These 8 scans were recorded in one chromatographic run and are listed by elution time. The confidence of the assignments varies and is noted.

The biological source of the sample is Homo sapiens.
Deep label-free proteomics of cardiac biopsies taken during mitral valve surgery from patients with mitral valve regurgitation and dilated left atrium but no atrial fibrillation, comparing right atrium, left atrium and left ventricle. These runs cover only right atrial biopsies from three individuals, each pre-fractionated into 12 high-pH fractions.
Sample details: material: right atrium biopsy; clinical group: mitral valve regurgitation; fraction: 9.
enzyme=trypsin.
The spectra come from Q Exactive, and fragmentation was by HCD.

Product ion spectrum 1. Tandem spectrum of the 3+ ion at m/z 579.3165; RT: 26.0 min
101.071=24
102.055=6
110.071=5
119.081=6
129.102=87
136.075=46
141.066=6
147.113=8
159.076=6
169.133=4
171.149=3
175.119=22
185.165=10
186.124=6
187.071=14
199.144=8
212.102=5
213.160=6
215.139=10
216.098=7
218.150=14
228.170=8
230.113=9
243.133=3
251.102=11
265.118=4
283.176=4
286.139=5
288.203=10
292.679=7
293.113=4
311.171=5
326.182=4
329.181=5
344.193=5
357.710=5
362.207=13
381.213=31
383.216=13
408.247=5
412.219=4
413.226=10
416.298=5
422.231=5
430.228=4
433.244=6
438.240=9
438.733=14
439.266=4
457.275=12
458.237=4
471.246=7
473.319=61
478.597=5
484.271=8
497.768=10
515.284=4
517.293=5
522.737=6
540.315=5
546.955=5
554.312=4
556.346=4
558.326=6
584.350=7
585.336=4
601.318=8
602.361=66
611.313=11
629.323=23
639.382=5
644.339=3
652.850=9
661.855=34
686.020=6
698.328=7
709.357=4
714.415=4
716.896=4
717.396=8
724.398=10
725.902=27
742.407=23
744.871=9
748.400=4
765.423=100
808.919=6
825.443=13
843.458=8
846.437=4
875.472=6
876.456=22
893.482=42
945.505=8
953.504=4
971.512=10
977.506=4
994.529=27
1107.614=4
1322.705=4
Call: ADVKGGTLTQYEGKLR, high, 99%
PTMs: none
Elemental formula: C75H126N22O25
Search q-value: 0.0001
Peak assignments:
765.423	y6
602.361	y5
473.319	y4
136.075	imm. Y
893.482	y7
661.855	y12 2+
994.529	y8
725.902	y13 2+
101.071	imm. Q
629.323	b7
742.407	b8
876.456	y7-NH3
175.119	y1
438.733	y7-NH3 2+
187.071	b2
825.443	b9-H2O
383.216	y6 2+
611.313	b7-H2O
413.226	b9-H2O 2+
724.398	b8-H2O
288.203	y2
215.139	int. TL
971.512	b10
497.768	y8 2+
230.113	int. TQ
438.240	y7-H2O 2+
652.850	y12-H2O 2+
843.458	b9
228.170	int. VK
484.271	y13 3+
717.396	y13-NH3 2+
216.098	int. GGT
292.679	y5-H2O 2+
584.350	y5-H2O
159.076	a2
186.124	int. KG
102.055	imm. E
875.472	y7-H2O
517.293	y14 3+
329.181	int. GGTL
422.231	b9 2+
416.298	y3
212.102	int. TQ-H2O
286.139	b3
344.193	int. KGGT
293.113	int. YE
716.896	y13-H2O 2+
265.118	int. YE-CO
953.504	b10-H2O
1107.614	y9
1322.705	y12
585.336	y5-NH3
714.415	a8
748.400	y6-NH3
554.312	y9 2+
977.506	y8-NH3

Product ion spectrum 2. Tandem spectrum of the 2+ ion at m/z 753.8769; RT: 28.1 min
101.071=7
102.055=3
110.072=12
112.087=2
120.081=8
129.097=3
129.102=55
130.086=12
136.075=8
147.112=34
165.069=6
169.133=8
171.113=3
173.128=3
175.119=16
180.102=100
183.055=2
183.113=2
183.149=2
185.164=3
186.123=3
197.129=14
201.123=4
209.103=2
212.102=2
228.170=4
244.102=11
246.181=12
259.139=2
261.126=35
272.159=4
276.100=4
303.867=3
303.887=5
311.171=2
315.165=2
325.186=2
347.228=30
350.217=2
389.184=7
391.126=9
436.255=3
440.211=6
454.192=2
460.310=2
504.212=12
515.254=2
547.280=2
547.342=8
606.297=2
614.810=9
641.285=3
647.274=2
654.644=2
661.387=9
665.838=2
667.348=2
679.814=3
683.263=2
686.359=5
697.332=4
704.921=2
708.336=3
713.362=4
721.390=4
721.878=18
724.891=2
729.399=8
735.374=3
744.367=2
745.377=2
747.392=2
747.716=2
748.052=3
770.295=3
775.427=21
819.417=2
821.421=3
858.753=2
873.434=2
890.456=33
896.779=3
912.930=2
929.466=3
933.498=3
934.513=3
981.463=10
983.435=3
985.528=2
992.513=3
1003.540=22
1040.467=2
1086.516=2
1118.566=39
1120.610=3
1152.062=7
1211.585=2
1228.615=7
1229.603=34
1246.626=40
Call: LM[Oxidation]QDLDNNSITVK, high, 99%
PTMs: oxidation on M2
Elemental formula: C62H107N17O24S
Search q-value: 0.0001
Peak assignments:
129.102	y1-H2O
1246.626	y11
1118.566	y10
261.126	b2
1229.603	y11-NH3
147.112	y1
890.456	y8
347.228	y3
1003.540	y9
775.427	y7
721.878	parent-CH4SO 2+
197.129	b2-CH4SO
246.181	y2
130.086	y1-NH3
504.212	b4
391.126	int. M[Oxidation]QD
614.810	y11-H2O 2+
661.387	y6
547.342	y5
1228.615	y11-H2O
101.071	imm. Q
389.184	b3
440.211	b4-CH4SO
276.100	int. M[Oxidation]Q
201.123	int. SI
697.332	y12 2+
228.170	y2-H2O
983.435	b9-CH4SO
173.128	int. SI-CO
325.186	b3-CH4SO
985.528	y9-H2O
460.310	y4
315.165	int. NSI
183.113	int. SI-H2O
873.434	y8-NH3

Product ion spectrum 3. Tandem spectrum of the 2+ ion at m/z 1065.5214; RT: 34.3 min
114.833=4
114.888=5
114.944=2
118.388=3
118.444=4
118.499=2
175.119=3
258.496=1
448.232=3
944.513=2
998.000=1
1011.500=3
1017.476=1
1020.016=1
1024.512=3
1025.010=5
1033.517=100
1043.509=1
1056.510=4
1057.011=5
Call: LSVTATRENM[Oxidation]AYTVEC[Carbamidomethyl]LR, low, 60%
Peak assignments:
1033.517	parent-CH4SO 2+
1057.011	parent-NH3 2+
1056.510	parent-H2O 2+
1011.500	y8
175.119	y1
448.232	y3

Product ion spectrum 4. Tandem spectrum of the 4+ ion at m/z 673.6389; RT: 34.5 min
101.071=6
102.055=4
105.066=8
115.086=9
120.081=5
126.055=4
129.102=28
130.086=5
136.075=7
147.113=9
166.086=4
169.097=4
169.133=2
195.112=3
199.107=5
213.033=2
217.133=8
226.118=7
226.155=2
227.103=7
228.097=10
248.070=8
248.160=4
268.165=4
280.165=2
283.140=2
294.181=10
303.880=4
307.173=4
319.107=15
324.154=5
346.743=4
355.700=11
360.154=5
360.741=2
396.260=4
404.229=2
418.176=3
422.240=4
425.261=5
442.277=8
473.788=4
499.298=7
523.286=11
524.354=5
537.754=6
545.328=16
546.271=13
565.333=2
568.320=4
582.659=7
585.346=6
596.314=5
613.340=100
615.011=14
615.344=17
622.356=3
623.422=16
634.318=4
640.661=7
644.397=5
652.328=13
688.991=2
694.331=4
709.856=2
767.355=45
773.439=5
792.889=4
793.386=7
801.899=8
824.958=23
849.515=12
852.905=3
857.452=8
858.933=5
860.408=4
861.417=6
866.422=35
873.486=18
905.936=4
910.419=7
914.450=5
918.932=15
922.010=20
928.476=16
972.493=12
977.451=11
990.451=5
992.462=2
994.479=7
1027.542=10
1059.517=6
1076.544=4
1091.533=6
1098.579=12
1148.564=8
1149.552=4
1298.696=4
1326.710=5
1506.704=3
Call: VKKPAVPEPPPPKPVEEVEVPTVTK, high, 99%
PTMs: none
Elemental formula: C125H207N29O36
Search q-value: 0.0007
Peak assignments:
129.102	y1-H2O
824.958	y15 2+
922.010	y17 2+
873.486	y16 2+
615.344	y17 3+ 13C
623.422	b6
545.328	y5
615.011	y17 3+
849.515	b8
147.113	y1
582.659	y16 3+
773.439	y7
130.086	y1-NH3
425.261	b8 2+
1326.710	y12
644.397	y6
324.154	int. PEP
524.354	b5
473.788	b9 2+
268.165	int. PAV
396.260	int. KPAV
248.160	y2
102.055	imm. E
360.741	b7 2+
Likely co-fragmented peptide: SRVVGNPFDSKTEQGPQVDETQFK (4+, m/z 674.08): y2 294.181, y3 422.240, b4 442.277, b5 499.298, y4 523.286, b6 613.340, y5 652.328, y6 767.355, y7 866.422, b9 972.493, y8 994.479, b10 1059.517, y9 1091.533, y13 1506.704

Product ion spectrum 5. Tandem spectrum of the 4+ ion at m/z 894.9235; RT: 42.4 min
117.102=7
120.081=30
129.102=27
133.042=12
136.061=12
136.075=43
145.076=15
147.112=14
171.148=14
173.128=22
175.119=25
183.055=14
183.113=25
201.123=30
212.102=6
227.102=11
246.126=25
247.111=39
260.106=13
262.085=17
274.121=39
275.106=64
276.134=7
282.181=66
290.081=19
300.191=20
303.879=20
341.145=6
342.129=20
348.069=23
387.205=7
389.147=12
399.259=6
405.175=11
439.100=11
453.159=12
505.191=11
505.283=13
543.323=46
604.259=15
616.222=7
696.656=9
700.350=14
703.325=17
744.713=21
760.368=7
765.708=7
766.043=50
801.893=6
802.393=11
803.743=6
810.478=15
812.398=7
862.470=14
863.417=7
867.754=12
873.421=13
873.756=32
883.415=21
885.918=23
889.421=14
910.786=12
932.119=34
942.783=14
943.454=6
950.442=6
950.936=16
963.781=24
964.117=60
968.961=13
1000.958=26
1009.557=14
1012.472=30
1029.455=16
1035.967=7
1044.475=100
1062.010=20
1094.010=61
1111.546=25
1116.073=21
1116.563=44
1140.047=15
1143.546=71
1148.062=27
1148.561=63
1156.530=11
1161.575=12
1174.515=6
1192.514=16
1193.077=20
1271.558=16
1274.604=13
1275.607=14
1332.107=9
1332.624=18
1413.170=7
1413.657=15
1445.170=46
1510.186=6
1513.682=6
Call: VTVVC[Carbamidomethyl]EPEDYVVVSTEM[Oxidation]QSSESKDTSLETRR, high, 99%
PTMs: carbamidomethylation on C5 and oxidation on M17
Elemental formula: C147H242N40O59S2
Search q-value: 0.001
Peak assignments:
1044.475	y18 2+
1143.546	y20 2+
282.181	b3-H2O
1094.010	y19 2+
964.117	y25 3+ 13C
1445.170	y25 2+
136.075	imm. Y
201.123	b2
1012.472	y18-CH4SO 2+
1000.958	y17 2+
183.113	b2-H2O
1111.546	y20-CH4SO 2+
175.119	y1
963.781	y25 3+
885.918	y15 2+
173.128	a2
300.191	b3
342.129	int. PED
1193.077	y21 2+
1062.010	y19-CH4SO 2+
703.325	int. PEDYVV
1029.455	b9
1192.514	b10
604.259	int. PEDYV
862.470	y7
968.961	y17-CH4SO 2+
1274.604	y22 2+
133.042	imm. C(cam)
389.147	int. VC[Carbamidomethyl]E
505.191	int. PEDY
696.656	y18 3+
1413.170	y25-CH4SO 2+
1035.967	y18-NH3 2+
812.398	y14 2+
1174.515	b10-H2O
950.442	y16 2+
399.259	b4

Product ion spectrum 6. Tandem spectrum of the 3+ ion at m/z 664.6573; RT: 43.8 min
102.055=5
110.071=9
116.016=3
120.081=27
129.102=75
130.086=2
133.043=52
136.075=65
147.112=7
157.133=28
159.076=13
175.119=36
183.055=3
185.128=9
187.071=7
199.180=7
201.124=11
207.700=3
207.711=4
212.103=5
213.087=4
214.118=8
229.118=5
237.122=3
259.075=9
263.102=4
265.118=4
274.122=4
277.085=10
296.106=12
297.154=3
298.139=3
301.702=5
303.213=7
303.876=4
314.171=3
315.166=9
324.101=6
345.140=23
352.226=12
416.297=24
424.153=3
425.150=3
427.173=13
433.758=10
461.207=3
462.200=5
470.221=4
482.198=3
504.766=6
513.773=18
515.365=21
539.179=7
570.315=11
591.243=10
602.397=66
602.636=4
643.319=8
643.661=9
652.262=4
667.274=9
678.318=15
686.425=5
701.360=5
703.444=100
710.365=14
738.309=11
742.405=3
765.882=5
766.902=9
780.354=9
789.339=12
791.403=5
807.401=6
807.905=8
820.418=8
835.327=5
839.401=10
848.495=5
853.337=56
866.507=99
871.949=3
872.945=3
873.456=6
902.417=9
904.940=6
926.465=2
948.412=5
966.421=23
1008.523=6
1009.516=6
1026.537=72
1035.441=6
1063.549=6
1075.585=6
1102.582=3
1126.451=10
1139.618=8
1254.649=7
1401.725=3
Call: DAKM[Oxidation]EFDIC[Carbamidomethyl]YTSVLKR, high, 99%
PTMs: oxidation on M4 and carbamidomethylation on C9
Elemental formula: C86H138N22O28S2
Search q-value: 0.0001
Peak assignments:
703.444	y6
866.507	y7
1026.537	y8
602.397	y5
136.075	imm. Y
853.337	b7
133.043	imm. C(cam)
175.119	y1
120.081	imm. F
416.297	y3
966.421	b8
515.365	y4
513.773	y8 2+
427.173	b7 2+
159.076	a2
296.106	int. C[Carbamidomethyl]Y-CO
789.339	b7-CH4SO
352.226	y6 2+
201.124	int. DI-CO
570.315	y9 2+
738.309	b6
839.401	y13 2+
591.243	b5
277.085	int. M[Oxidation]E
433.758	y7 2+
1126.451	b9
315.166	b3
259.075	int. M[Oxidation]E-H2O
902.417	b8-CH4SO
1139.618	y9
807.905	y13-CH4SO 2+ 13C
643.319	parent-CH4SO 3+
303.213	y2
187.071	b2
539.179	int. M[Oxidation]EFD
1254.649	y10
1009.516	y8-NH3
324.101	int. C[Carbamidomethyl]Y
504.766	y8-H2O 2+
1008.523	y8-H2O
807.401	y13-CH4SO 2+
301.702	y5 2+
948.412	b8-H2O
686.425	y6-NH3
701.360	y11 2+
848.495	y7-H2O
765.882	y12 2+
102.055	imm. E
229.118	int. DI
835.327	b7-H2O
462.200	b4
274.122	int. IC[Carbamidomethyl]
263.102	int. FD
265.118	int. YT
602.636	y14 3+
298.139	b3-NH3
297.154	b3-H2O
424.153	int. M[Oxidation]EF
425.150	int. C[Carbamidomethyl]YT
1401.725	y11
237.122	int. YT-CO

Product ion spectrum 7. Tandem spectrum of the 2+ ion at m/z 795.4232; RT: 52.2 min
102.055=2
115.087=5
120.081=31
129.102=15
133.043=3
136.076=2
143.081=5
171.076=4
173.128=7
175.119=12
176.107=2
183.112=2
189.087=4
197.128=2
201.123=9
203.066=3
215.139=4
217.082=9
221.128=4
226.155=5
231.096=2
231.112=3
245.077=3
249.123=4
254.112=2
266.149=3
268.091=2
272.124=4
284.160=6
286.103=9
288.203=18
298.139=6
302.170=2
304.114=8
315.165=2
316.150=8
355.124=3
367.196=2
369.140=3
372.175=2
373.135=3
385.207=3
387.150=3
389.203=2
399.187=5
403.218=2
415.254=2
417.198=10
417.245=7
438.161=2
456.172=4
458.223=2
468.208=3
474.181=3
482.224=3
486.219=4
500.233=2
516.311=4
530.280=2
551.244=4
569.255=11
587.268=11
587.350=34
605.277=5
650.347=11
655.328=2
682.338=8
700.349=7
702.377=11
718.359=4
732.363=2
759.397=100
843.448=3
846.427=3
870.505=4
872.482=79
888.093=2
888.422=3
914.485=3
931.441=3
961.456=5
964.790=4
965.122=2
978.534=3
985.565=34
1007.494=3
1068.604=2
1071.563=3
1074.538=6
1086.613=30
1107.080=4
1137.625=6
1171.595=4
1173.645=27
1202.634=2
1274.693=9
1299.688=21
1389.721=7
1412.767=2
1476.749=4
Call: LSDTSTLIGDAVELR, high, 99%
PTMs: none
Elemental formula: C67H116N18O26
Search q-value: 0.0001
Peak assignments:
759.397	y7
872.482	y8
587.350	y5
985.565	y9
1086.613	y10
1173.645	y11
288.203	y2
175.119	y1
587.268	b6-H2O
702.377	y6
417.198	b4
217.082	int. DT
201.123	b2
286.103	int. SDT-H2O
1274.693	y12
304.114	int. SDT
316.150	b3
700.349	b7-H2O
417.245	y3
173.128	a2
1389.721	y13
298.139	b3-H2O
284.160	int. STL-H2O
1074.538	b11
399.187	b4-H2O
605.277	b6
1476.749	y14
718.359	b7
189.087	int. TS
171.076	int. TS-H2O
486.219	b5-H2O
516.311	y4
215.139	int. TL
203.066	int. SD
197.128	int. TL-H2O
403.218	int. TSTL
415.254	int. STLI
183.112	b2-H2O
102.055	imm. E
302.170	int. STL
389.203	a4
1068.604	y10-H2O

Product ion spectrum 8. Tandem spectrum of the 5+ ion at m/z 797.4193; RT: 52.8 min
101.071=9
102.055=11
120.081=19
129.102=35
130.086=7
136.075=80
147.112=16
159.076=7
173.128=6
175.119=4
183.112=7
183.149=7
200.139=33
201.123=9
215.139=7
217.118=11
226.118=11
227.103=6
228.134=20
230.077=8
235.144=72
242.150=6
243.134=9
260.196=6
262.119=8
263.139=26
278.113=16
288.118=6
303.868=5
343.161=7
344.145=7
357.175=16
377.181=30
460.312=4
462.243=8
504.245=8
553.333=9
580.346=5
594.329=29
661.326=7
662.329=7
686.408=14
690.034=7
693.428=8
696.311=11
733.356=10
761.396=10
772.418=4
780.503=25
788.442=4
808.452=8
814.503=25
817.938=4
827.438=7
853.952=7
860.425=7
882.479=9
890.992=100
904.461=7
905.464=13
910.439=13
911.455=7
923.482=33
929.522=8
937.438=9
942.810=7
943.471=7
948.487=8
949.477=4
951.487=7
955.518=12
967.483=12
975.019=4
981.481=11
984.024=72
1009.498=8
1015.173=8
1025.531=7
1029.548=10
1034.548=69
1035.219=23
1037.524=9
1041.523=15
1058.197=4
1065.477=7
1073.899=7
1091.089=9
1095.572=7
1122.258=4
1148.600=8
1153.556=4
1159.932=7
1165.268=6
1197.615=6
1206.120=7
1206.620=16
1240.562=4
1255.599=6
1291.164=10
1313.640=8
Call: VYNIEFNPPKTVGIDDLTGEPLIQREDDKPETVIK, high, 99%
PTMs: none
Elemental formula: C178H284N44O59
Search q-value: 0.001
Peak assignments:
890.992	y15 2+
136.075	imm. Y
235.144	a2
984.024	y17 2+
1034.548	y18 2+
129.102	y1-H2O
200.139	int. NI-CO
377.181	b3
594.329	y15 3+
263.139	b2
814.503	y7
1035.219	y28 3+
228.134	int. NI
120.081	imm. F
1206.620	y21 2+ 13C
147.112	y1
278.113	int. YN
357.175	int. NIE
686.408	y6
955.518	y16 2+
102.055	imm. E
1291.164	y23 2+
201.123	int. TV
101.071	imm. Q
1037.524	b19 2+
882.479	y15-NH3 2+
1091.089	y19 2+
243.134	int. IE
929.522	y8
1148.600	y20 2+
504.245	int. NIEF
262.119	int. FN
1206.120	y21 2+
690.034	y18 3+
183.112	int. TV-H2O
159.076	int. TG
130.086	y1-NH3
215.139	int. LT
344.145	int. IDD
288.118	int. TGE
173.128	int. TV-CO
1165.268	y31 3+
260.196	y2
242.150	int. IQ
227.103	int. EP
580.346	int. PPKTVG
460.312	y4
975.019	y17-H2O 2+
1122.258	y30 3+
949.477	b17-H2O 2+